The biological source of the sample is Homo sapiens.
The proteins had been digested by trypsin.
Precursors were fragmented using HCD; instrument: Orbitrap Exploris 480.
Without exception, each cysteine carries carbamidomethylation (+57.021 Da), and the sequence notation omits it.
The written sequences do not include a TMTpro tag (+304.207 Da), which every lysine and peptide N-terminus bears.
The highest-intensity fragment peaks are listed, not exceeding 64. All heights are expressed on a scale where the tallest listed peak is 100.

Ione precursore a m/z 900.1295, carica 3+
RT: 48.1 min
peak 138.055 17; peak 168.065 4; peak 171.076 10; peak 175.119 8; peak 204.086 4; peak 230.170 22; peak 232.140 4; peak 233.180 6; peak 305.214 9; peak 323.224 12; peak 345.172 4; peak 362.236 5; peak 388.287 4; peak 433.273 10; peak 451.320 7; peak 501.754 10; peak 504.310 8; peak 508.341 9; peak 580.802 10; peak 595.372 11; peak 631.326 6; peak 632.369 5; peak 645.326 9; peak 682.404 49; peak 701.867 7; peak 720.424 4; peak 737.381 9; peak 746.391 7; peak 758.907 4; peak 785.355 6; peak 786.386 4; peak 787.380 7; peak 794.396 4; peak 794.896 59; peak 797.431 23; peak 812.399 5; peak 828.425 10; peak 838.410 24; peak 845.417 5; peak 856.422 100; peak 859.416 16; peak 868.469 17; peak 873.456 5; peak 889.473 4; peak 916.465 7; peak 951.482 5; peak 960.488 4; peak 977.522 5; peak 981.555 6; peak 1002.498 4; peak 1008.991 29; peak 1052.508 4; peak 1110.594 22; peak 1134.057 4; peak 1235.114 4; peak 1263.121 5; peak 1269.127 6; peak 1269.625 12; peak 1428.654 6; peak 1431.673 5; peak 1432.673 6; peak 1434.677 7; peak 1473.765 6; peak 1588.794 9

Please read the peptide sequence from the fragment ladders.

The precursor, m/z 900.1295 with charge state 3+, has neutral mass 2697.367 Da.

y ions read from the C-terminal end; the starting point is water plus a proton (19.018):
y1 451.320: +432.302 = K(+304.21)
y2 508.341: +57.021 = G
y3 595.372: +87.031 = S
y4 682.404: +87.032 = S
y5 797.431: +115.027 = perhaps D
y6 868.469: +71.038 = A
y7 981.555: +113.086 = L/I
y8 1110.594: +129.039 = E
Step from the final y ion to the whole peptide (MH+): 1587.78 = a stretch that the mass alone does not identify

b-ion series, N-terminus onward, starting at 1.007 (a proton):
b1 433.273: +432.266 = Q with the terminal +304.21
b2 504.310: +71.037 = A
b3 632.369: +128.059 = Q
b5 889.473: +257.104 = tentatively A + W, or E + Q, order unknown
b(n) 1473.765: +584.292 = a stretch that the mass alone does not identify
b(n) 1588.794: +115.029 = D

Reading, N- to C-terminus: QAQ<gap 257.104><gap 584.292>DELA<gap 115.027>SSGK (unresolved stretches are given as masses). I and L are not distinguished.

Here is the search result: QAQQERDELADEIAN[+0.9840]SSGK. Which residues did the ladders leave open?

The gap of 257.104 is QE, calculated 257.101.
The gap of 584.292 is RDELA, calculated 584.292.
The gap of 115.027 is N[+0.9840], calculated 115.027.
Whole peptide: calculated 2697.370 Da, measured 2697.367.

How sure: 99%
Interpreted peaks:
| m/z | ion |
|---|---|
| 794.896 | b11^2 |
| 682.404 | y4 |
| 1008.991 | b15^2 |
| 797.431 | y5 |
| 1110.594 | y8 |
| 868.469 | y6 |
| 859.416 | b12^2 |
| 595.372 | y3 |
| 580.802 | b7^2 |
| 433.273 | b1 |
| 737.381 | b10^2 |
| 1588.794 | b11 |
| 305.214 | tag ion |
| 645.326 | b8^2 |
| 508.341 | y2 |
| 504.310 | b2 |
| 451.320 | y1 |
| 701.867 | b9^2 |
| 981.555 | y7 |
| 1473.765 | b10 |
| 951.482 | b14^2 |
| 632.369 | b3 |
| 889.473 | b5 |
| 1052.508 | b16^2 |
| 786.386 | b11-NH3^2 |